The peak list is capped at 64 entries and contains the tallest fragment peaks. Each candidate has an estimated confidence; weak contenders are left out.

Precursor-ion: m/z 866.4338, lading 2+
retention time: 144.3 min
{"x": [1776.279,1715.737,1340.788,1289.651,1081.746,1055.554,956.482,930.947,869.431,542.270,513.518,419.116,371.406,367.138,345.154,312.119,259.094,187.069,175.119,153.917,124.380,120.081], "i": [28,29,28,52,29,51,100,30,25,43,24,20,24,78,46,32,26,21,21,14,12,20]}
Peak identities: 175.119 y1 +R | 542.270 y4 +GYF | 956.482 y8 | 1055.554 y9 +V | 1289.651 y11 +SF | 259.094 b2 +EE | 312.119 b3-H2O | 120.081 immonium F
Hits:
1. EEALSFVSLVDGYFR	probable
Calculated mass: 1730.8516 Da
Precursor error: +0.9 ppm
Share of listed intensity explained: 46%
Backbone bonds with an ion: 6 of 14
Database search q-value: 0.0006
Protein match: Tyrosine-protein kinase JAK1 (Jak1, P52332)
Measured neutral mass: 1730.853 Da

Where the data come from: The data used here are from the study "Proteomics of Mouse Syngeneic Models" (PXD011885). Source species: Mus musculus. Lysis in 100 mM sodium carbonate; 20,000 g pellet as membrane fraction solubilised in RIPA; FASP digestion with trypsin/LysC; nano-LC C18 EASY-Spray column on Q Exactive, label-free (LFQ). The sample: strain: EMT6; tumor type: breast cancer; extract: membrane-enriched fraction. The proteins underwent trypsin digestion. Instrument: Q Exactive; fragmentation: HCD.